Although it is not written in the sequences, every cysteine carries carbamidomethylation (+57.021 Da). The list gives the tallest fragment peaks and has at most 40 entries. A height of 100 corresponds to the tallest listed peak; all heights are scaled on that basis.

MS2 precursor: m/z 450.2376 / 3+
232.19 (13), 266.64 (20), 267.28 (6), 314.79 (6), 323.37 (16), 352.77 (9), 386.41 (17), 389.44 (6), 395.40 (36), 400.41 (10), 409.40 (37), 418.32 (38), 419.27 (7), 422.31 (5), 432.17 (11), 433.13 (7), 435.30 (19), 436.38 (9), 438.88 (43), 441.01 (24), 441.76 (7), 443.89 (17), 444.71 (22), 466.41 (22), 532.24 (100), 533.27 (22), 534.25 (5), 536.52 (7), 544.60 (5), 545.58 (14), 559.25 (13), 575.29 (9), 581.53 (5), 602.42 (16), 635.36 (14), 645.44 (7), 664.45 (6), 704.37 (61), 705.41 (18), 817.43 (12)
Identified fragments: y2 = 232.19 | y4++ = 266.64 | y5++ = 323.37 | b6++ = 352.77 | b3 = 389.44 | b7-H2O++ = 400.41 | b7++ = 409.40 | y3 = 418.32 | y3 13C = 419.27 | b8++ = 466.41 | y4 = 532.24 | y4 13C = 533.27 | b9++ = 559.25 | b5 = 575.29 | y5 = 645.44 | b6 = 704.37 | b6 13C = 705.41 | b7 = 817.43
Proposed sequence: KLFADEINWGR
Confidence: secure, 99%
Other contenders: n/a
Modified residues: none
Molecular formula: C62H93N17O17
Calculated mass: 1347.6935 Da
Mass error: -1.9 ppm
Explained intensity: 58%
Cleavages seen: 6 of 10
Order taken from the database: K1-F3, A4-D5, G10-R11

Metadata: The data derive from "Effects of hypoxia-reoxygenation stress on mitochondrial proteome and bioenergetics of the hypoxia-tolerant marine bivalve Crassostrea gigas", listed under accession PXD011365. Organism: Magallana gigas. The proteins were cleaved with trypsin. MS2 resolution: low (0.5 m/z tolerance).